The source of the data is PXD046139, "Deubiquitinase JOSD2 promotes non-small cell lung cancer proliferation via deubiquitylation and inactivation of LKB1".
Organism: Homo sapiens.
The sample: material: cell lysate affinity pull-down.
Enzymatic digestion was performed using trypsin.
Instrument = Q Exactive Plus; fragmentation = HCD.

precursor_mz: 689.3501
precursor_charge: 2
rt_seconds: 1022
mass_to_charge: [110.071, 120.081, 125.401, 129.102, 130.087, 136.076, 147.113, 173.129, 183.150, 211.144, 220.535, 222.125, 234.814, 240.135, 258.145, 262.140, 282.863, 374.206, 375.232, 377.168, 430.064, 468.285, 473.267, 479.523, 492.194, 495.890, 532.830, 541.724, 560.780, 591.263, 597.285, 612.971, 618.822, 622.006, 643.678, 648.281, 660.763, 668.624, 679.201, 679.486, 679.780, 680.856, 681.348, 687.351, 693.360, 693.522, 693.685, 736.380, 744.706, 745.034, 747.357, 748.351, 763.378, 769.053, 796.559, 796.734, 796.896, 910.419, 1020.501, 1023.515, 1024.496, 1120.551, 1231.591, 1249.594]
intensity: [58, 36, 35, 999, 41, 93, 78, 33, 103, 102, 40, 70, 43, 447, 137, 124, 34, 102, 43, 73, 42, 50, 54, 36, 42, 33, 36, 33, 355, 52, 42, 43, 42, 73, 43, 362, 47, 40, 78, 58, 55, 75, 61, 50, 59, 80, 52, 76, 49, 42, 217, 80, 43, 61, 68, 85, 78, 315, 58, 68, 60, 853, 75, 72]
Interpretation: KEPLYVGVDDDK 99%
Chemical formula: C61H96N14O22
Error: +2.4 ppm
Share of listed intensity explained: 67%
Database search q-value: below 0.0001
Source protein: ATP-dependent RNA helicase DDX18 (DDX18, Q9NVP1)
Taxon: Homo sapiens
Interpreted peaks: 129.102 y1-H2O, 130.087 y1-NH3, 136.076 imm Y, 147.113 y1, 183.150 int. PL-CO, 211.144 int. PL, 240.135 b2-H2O, 258.145 b2, 262.140 y2, 374.206 int. PLY, 377.168 y3, 468.285 b4, 492.194 y4, 560.780 y10 2+, 591.263 y5, 648.281 y6, 747.357 y7, 910.419 y8, 1120.551 y10, 1231.591 b11, 1249.594 y11